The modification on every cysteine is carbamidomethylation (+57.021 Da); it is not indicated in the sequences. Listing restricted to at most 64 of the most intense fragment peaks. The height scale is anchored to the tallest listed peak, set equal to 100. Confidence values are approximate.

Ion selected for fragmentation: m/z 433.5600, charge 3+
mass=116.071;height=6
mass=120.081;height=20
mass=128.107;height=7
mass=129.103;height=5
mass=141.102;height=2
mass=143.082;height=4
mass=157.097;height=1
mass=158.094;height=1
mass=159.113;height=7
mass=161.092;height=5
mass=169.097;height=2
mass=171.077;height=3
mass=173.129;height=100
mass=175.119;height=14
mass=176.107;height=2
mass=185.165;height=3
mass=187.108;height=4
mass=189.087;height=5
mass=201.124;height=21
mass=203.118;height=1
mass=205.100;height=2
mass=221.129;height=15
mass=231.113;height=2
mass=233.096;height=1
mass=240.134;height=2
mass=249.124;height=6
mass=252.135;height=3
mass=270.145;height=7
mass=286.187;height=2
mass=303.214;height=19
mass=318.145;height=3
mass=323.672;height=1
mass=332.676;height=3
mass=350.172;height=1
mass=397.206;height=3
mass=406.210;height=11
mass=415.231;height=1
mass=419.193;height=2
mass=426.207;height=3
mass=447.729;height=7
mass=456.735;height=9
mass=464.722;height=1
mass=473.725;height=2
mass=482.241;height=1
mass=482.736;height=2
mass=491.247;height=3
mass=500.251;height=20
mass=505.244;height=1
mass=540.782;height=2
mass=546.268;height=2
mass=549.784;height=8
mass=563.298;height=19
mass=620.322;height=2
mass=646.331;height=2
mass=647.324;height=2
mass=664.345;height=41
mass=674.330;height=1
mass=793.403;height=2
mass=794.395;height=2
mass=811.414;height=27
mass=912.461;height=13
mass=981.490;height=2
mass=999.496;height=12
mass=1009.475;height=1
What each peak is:
* 175.119 = y1 +R
* 303.214 = y2 +K
* 563.298 = y4 +ME
* 664.345 = y5 +T
* 332.676 = y5^2+
* 811.414 = y6 +F
* 406.210 = y6^2+
* 912.461 = y7 +T
* 456.735 = y7^2+
* 999.496 = y8 +S
* 500.251 = y8^2+
* 549.784 = y9^2+ +V
* 201.124 = b2 +SL
* 158.094 = y1-NH3
* 286.187 = y2-NH3
* 415.231 = y3-NH3
* 546.268 = y4-NH3
* 646.331 = y5-H2O
* 647.324 = y5-NH3
* 323.672 = y5-H2O^2+
* 793.403 = y6-H2O
* 794.395 = y6-NH3
* 397.206 = y6-H2O^2+
* 447.729 = y7-H2O^2+
* 981.490 = y8-H2O
* 491.247 = y8-H2O^2+
* 540.782 = y9-H2O^2+
* 173.129 = a2
* 159.113 = int(VS-CO)
* 161.092 = int(ST-CO)
* 169.097 = int(VS-H2O)
* 171.077 = int(ST-H2O)
* 187.108 = int(VS)
* 189.087 = int(ST)
* 205.100 = int(TM-CO)
* 221.129 = int(TF-CO)
* 231.113 = int(TF-H2O)
* 233.096 = int(TM)
* 249.124 = int(TF)
* 350.172 = int(TFT)
* 120.081 = F immonium
Putative peptide: SLVSTFTMEKR
Estimated probability: 0.90
Modified residues: none
Chemical formula: C56H95N15O18S
Monoisotopic mass: 1297.6700 Da
Precursor mass error: -9.1 ppm
Backbone bonds with an ion: 8 of 10
Protein match: Pleckstrin homology domain-containing family A member 1 (PLEKHA1, Q9HB21)
Residues: 332-342
Observed mass: 1297.658 Da
Order not fixed by the main ion series: S1-L2, M8-E9

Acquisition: Source species: Homo sapiens. Acquired with HCD fragmentation.